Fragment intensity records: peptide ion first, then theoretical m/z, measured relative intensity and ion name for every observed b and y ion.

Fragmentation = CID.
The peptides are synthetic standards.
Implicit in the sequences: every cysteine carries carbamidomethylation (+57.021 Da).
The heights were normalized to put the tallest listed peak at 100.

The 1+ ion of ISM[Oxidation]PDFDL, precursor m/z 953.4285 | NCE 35
348.1588, 2 "b3"
394.1973, 2 "y3"
445.2115, 1 "b4"
560.2385, 7 "b5"
606.2770, 100 "y5"
707.3069, 18 "b6"
753.3124, 20 "y6"
822.3339, 35 "b7"
840.3444, 3 "y7"

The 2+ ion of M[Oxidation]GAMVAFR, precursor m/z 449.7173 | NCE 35
175.1190, 6 "y1"
205.0641, 37 "b2"
246.6501, 1 "y4++"
276.1013, 49 "b3"
312.1703, 3 "y5++"
322.1874, 13 "y2"
347.6889, 3 "y6++"
376.1996, 2 "y7++"
393.2245, 59 "y3"
407.1417, 21 "b4"
492.2929, 52 "y4"
506.2101, 20 "b5"
577.2473, 5 "b6"
623.3334, 100 "y5"
694.3705, 14 "y6"
724.3157, 5 "b7"
751.3920, 10 "y7"

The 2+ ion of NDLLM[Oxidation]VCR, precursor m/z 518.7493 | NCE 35
175.1190, 7 "y1"
230.0771, 22 "b2"
335.1496, 29 "y2"
343.1612, 75 "b3"
347.6724, 2 "y5++"
404.2144, 13 "y6++"
434.2180, 34 "y3"
456.2453, 36 "b4"
461.7279, 10 "y7++"
581.2534, 93 "y4"
603.2807, 16 "b5"
694.3375, 100 "y5"
702.3491, 14 "b6"
807.4216, 45 "y6"
862.3798, 9 "b7"

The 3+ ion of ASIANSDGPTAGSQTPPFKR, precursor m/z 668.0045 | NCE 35
272.1605, 5 "b3"
322.6976, 1 "y5++"
343.1976, 8 "b4"
457.2405, 3 "b5"
509.2774, 3 "y9++"
544.2725, 2 "b6"
544.7960, 2 "y10++"
547.3351, 2 "y4"
595.3198, 2 "y11++"
643.8462, 4 "y12++"
644.3879, 11 "y5"
659.2995, 14 "b7"
672.3569, 5 "y13++"
729.8704, 34 "y14++"
745.4355, 1 "y6"
773.3864, 34 "y15++"
830.4079, 94 "y16++"
865.9265, 100 "y17++"
914.4214, 3 "b10"
922.4685, 17 "y18++"
965.9845, 1 "y19++"

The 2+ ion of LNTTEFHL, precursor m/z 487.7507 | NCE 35
228.1343, 48 "b2"
269.1608, 6 "y2"
323.6634, 2 "y5++"
329.1819, 16 "b3"
374.1872, 5 "y6++"
416.2292, 20 "y3"
422.2034, 33 "b7++"
430.2296, 3 "b4"
431.2087, 32 "y7++"
545.2719, 21 "y4"
559.2722, 5 "b5"
646.3195, 38 "y5"
747.3672, 100 "y6"
843.3995, 10 "b7"
861.4101, 14 "y7"

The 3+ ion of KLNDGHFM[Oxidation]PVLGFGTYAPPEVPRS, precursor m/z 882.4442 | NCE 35
359.2037, 3 "y3"
391.2138, 10 "y7++"
458.2722, 4 "y4"
471.2562, 3 "b4"
480.2238, 1 "b8++"
578.2844, 5 "b10++"
587.3148, 2 "y5"
634.8264, 6 "b11++"
663.3372, 4 "b12++"
665.3365, 2 "b6"
684.3675, 5 "y6"
736.8714, 14 "b13++"
745.8856, 3 "y14++"
765.3821, 9 "b14++"
781.4203, 72 "y7"
812.4050, 3 "b7"
815.9059, 16 "b15++"
843.9461, 4 "y16++"
852.4574, 24 "y8"
897.4376, 15 "b16++"
917.4638, 1 "y17++"
932.9562, 100 "b17++"
959.4404, 5 "b8"
981.4825, 4 "b18++"
1015.5208, 9 "y9"
1088.0382, 5 "y20++"
1094.5303, 5 "b20++"
1116.5684, 4 "y10"
1144.0645, 9 "b21++"
1145.5516, 2 "y21++"
1155.5615, 4 "b10"
1173.5898, 7 "y11"
1259.1152, 1 "y23++"
1268.6456, 3 "b11"
1270.6414, 1 "b23++"
1320.6583, 2 "y12"
1377.6797, 3 "y13"
1472.7355, 1 "b13"
1490.7638, 2 "y14"
1864.9050, 2 "b17"